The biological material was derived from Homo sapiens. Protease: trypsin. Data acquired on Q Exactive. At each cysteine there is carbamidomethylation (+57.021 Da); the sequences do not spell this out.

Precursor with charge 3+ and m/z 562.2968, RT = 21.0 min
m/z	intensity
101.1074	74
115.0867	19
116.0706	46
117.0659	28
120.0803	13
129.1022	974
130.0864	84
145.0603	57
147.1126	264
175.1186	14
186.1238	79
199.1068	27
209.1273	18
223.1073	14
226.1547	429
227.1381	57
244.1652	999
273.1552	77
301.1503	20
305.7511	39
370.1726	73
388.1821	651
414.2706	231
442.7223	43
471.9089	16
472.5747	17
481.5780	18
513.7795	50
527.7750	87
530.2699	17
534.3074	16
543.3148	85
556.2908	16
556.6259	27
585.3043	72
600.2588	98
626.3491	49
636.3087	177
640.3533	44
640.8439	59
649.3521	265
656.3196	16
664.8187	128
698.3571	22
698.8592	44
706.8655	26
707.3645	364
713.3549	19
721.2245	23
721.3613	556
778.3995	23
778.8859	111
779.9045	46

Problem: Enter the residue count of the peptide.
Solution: Residues: 15.

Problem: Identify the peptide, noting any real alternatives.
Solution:
  SGKDPDRFRPDGLPK | 99%

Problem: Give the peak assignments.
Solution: 101.1074 K immonium, 117.0659 a2, 120.0803 F immonium, 129.1022 y1-H2O, 130.0864 y1-NH3, 145.0603 b2, 147.1126 y1, 186.1238 int. GK, 226.1547 y2-H2O, 227.1381 y2-NH3, 244.1652 y2, 273.1552 b3, 301.1503 int. GKD, 370.1726 b4-H2O, 388.1821 b4, 414.2706 y4, 530.2699 b9(2+), 534.3074 y9-H2O(2+), 543.3148 y9(2+), 556.2908 prec-H2O(3+), 556.6259 prec-NH3(3+), 600.2588 b6, 626.3491 y6, 636.3087 b11(2+), 640.3533 y11-H2O(2+), 640.8439 y11-NH3(2+), 649.3521 y11(2+), 664.8187 b12(2+), 698.3571 y12-NH3(2+), 706.8655 y12(2+), 721.3613 b13(2+)

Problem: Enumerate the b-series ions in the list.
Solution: b2, b3, b4, b6, b9, b11, b12 and b13.

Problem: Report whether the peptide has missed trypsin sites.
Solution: Yes, 2: after K3 and R7.

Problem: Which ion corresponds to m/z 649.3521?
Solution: The peak at m/z 649.3521 comes from y11(2+), that is, the last 11 residues (PDRFRPDGLPK), charge 2+.

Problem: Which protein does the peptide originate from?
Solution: Serum amyloid A-4 protein (SAA4, P35542), residues 114 to 128.